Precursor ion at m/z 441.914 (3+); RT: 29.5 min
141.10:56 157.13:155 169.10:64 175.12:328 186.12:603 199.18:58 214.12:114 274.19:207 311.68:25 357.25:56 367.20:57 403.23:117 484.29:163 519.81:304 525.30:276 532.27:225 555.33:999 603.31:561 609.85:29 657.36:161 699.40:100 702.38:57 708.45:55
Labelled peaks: 175.12 y1+, 274.19 y2+, 403.23 y3+, 532.27 y4+, 603.31 y5+, 702.38 y6+, 525.30 b5+, 311.68 b6++
Proposed peptides:
  KLPEGPVAEEVR, 0.99
Mods: none; Chemical formula: C58H98N16O19; Matched intensity: 38%; Backbone bonds with an ion: 7 of 11; Measured neutral mass: 1322.720 Da

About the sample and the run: Dental calculus demineralised and proteins extracted by SP3 modified for calculus, trypsin digestion; nanoLC on C18 HSS T3 column, Q Exactive or Q Exactive HF, data-dependent top-12 HCD. Recorded for this sample: organism: Homo sapiens; material: dental calculus (archaeological); extract: SP3 protein extraction, trypsin digest. The proteins were cleaved with trypsin.